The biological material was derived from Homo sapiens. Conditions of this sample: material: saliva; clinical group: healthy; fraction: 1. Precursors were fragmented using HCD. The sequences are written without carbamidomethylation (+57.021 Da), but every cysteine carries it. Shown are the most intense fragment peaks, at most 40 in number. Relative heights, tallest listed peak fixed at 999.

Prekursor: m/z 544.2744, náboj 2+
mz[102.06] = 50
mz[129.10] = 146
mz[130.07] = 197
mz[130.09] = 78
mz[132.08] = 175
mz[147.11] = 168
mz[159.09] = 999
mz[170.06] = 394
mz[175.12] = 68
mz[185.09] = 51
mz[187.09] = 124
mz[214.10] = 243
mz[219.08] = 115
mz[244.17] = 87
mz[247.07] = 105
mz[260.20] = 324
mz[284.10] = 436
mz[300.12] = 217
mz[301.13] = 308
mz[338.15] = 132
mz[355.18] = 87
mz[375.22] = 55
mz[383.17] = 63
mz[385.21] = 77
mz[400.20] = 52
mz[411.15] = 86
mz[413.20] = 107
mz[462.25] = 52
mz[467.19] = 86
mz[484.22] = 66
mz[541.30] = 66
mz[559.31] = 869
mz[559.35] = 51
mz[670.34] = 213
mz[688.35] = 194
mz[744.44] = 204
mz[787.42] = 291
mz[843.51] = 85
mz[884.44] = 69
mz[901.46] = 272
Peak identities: 147.11: y1 +K | 260.20: y2 +L | 375.22: y3 +D | 462.25: y4 +S | 559.31: y5 +P | 688.35: y6 +E | 787.42: y7 +V | 901.46: y8 +N | 301.13: b2 +WN | 400.20: b3 +V | 129.10: y1-18 | 130.09: y1-17 | 541.30: y5-18 | 670.34: y6-18 | 385.21: y7-18^2 | 884.44: y8-17 | 284.10: b2-17 | 383.17: b3-17 | 185.09: internal PS | 300.12: internal PSD | 413.20: internal VEPS | 102.06: immonium E | 159.09: immonium W
Shortlist:
* WNVEPSDLK (0.99)
PTMs: none
Elemental formula: C49H74N12O16
Monoisotopic mass: 1086.5346 Da
From protein: Glycogen phosphorylase, liver form (PYGL, P06737)
Species: Homo sapiens